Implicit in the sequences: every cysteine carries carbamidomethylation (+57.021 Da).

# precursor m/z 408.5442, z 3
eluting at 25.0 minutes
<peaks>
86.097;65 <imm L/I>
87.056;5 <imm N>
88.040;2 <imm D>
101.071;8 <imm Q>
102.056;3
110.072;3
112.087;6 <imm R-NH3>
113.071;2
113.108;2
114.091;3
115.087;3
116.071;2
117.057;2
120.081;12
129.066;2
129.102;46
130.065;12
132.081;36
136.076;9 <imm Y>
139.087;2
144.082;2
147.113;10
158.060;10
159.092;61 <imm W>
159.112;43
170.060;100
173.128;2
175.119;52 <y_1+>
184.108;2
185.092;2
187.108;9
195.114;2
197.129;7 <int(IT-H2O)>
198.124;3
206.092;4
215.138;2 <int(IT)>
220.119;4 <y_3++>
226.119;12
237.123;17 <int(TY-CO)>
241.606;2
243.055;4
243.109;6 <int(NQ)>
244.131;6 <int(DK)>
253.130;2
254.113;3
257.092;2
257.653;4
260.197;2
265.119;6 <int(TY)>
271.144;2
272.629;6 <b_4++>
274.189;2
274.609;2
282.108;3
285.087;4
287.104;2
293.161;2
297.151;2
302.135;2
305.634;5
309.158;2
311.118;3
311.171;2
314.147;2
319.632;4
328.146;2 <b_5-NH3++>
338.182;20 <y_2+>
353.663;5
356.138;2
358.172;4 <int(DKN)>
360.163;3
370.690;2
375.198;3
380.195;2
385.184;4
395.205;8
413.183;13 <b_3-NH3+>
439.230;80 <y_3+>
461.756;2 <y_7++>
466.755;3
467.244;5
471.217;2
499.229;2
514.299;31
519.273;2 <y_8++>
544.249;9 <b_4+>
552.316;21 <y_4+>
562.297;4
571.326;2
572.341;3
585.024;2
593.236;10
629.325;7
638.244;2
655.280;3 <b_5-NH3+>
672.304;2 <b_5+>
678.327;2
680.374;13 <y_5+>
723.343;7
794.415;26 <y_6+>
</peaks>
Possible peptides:
- WDKNQITYR: 99%
Mods: none
Formula: C55H82N16O16
Monoisotopic mass: 1222.6095 Da
Mass error: +1.1 ppm
Share of listed intensity explained: 48%
Bonds covered: 8 of 8
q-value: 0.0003
Precursor neutral mass: 1222.611 Da
Residues whose order the peaks leave open: none

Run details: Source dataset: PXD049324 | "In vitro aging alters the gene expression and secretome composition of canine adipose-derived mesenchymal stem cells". The sample was taken from Canis lupus familiaris. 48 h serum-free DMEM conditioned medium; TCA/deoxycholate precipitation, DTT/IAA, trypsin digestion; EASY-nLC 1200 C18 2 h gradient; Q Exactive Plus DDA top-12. Experimental condition: strain: adipose-derived mesenchymal stem cells; material: secretome (conditioned culture medium); health: healthy donor; medium: serum-free DMEM low glucose, 48 h; extract: TCA/deoxycholate protein precipitation, trypsin digest. Proteins were cut into peptides with trypsin. The data come from Q Exactive Plus.